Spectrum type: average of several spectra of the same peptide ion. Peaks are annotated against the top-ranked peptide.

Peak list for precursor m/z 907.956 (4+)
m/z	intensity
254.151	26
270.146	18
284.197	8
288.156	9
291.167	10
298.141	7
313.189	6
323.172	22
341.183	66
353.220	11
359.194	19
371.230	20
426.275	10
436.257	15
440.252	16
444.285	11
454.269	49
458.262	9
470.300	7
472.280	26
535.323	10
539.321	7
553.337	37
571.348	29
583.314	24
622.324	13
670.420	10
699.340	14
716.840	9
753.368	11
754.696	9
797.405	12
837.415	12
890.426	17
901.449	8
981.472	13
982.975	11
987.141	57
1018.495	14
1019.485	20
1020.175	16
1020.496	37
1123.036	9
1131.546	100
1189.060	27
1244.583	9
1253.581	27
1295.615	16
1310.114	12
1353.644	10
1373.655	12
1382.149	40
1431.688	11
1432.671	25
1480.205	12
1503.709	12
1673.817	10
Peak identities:
291.167	y3 +GSK
622.324	y6 +SLM
753.368	y7 +M
890.426	y8 +H
1019.485	y9 +E
1295.615	y11 +YL
1432.671	y12 +H
716.840	y12^2
1503.709	y13 +A
1673.817	y15 +GL
837.415	y15^2
901.449	y16^2 +Q
982.975	y17^2 +Y
1018.495	y18^2 +A
1131.546	y20^2 +PE
754.696	y20^3
1189.060	y21^2 +D
1253.581	y22^2 +E
1310.114	y23^2 +L
1353.644	y24^2 +S
1382.149	y25^2 +G
1431.688	y26^2 +V
1480.205	y27^2 +P
987.141	y27^3
1020.175	y28^3 +V
288.156	b3 +SLS
359.194	b4 +A
472.280	b5 +L
571.348	b6 +V
670.420	b7 +V
1123.036	y20-NH3^2
1244.583	y22-H2O^2
1373.655	y25-NH3^2
270.146	b3-H2O
341.183	b4-H2O
454.269	b5-H2O
553.337	b6-H2O
444.285	a5
254.151	internal PVG
284.197	internal ALV
298.141	internal PEA
353.220	internal VPVG
371.230	internal SALV
583.314	internal PVGSLE
1020.496	y28^3 isotope
Candidate peptides:
  SLSALVVPVGSLEDPEAYQGLAHYLEHMSLMGSK (0.99)
Matched intensity: 87%
Source protein: Protease 3 (ptrA, P05458)
Protein positions: 66-99
Stretches of unproven order: S1-S3, P15-E16, G20-L21, Y24-L25, S29-M31, G32-K34

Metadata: The biological source of the sample is Escherichia coli. The technique used to fragment the peptides was HCD.